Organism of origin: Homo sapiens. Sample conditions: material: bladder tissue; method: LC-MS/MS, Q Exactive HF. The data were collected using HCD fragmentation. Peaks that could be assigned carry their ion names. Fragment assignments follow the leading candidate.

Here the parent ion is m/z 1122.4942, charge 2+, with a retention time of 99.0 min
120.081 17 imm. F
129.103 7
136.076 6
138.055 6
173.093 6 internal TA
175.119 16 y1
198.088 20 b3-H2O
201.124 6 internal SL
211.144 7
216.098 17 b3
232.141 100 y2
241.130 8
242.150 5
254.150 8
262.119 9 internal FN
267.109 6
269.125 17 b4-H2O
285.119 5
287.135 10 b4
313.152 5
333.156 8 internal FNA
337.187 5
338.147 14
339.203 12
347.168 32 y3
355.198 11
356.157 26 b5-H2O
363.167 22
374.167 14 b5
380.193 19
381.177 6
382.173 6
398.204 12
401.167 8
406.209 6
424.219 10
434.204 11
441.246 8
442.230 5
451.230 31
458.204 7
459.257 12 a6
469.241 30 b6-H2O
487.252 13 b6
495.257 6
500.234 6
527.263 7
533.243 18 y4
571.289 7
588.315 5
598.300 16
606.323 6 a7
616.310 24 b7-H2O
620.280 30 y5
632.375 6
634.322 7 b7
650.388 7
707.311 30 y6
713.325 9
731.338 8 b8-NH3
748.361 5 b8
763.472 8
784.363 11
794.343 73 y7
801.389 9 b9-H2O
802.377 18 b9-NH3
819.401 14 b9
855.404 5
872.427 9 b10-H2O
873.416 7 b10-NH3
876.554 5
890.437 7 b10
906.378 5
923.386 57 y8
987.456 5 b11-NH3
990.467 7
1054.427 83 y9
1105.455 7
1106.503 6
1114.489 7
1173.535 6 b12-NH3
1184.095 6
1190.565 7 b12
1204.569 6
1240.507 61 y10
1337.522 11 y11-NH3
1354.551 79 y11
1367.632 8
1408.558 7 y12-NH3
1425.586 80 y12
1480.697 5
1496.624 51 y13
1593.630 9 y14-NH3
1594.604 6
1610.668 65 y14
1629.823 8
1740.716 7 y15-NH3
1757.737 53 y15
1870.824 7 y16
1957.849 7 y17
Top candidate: GGTASLFNAANWMESSSWDGR
Match confidence: 99%
Molecular formula: C96H138N28O33S
Calculated monoisotopic mass: 2242.9702 Da
Matched intensity: 74%
Source protein: Hydroxymethylglutaryl-CoA synthase, mitochondrial (HMGCS2, P54868)
Residues: 168-188
Taxon: Homo sapiens
Neutral mass: 2242.974 Da
Order taken from the database: G1-T3